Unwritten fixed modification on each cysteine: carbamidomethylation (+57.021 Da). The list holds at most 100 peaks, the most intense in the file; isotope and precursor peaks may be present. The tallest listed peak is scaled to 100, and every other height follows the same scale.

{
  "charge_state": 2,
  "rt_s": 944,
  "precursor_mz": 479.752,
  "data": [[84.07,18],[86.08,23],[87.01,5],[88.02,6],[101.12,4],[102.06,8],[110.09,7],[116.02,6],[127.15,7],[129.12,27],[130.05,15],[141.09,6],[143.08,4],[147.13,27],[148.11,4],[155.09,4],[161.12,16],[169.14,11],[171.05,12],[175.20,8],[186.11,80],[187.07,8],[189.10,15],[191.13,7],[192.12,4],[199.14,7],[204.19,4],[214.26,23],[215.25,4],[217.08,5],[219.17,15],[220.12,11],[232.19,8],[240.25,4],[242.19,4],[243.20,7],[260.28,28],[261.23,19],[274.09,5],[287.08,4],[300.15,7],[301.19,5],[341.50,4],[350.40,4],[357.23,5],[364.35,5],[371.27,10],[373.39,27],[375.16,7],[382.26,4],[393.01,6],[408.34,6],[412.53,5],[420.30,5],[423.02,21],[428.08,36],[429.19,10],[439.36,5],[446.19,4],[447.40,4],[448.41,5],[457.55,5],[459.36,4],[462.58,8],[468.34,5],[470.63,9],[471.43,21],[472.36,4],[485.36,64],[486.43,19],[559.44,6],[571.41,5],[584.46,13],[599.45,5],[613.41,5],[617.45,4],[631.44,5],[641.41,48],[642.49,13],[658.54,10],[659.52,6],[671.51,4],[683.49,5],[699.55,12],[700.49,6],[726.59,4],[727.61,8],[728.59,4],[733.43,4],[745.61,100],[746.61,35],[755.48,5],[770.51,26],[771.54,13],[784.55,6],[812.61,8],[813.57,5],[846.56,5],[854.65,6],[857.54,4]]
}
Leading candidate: TSEGVGPVGR
Match confidence: 0.99
Mods: none; Monoisotopic mass: 957.4880 Da; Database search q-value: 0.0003; Species: Toxoplasma gondii; Observed mass: 957.489 Da; Order not shown by the fragments: G6-V8
Interpreted peaks: 161.12 a2, 171.05 b2-H2O, 175.20 y1, 189.10 b2, 214.26 y2-H2O, 232.19 y2, 300.15 b3-H2O, 357.23 b4-H2O, 375.16 b4, 468.34 y5-NH3, 470.63 parent-H2O²⁺, 485.36 y5, 486.43 y5 iso1, 584.46 y6, 641.41 y7, 642.49 y7 iso1, 770.51 y8, 771.54 y8 iso1, 857.54 y9

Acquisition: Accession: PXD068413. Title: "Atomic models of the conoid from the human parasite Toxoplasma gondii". Sample from Toxoplasma gondii. Proteolysis: trypsin. Instrument used: Orbitrap Eclipse. Expect fragment mass errors of up to 0.5 m/z.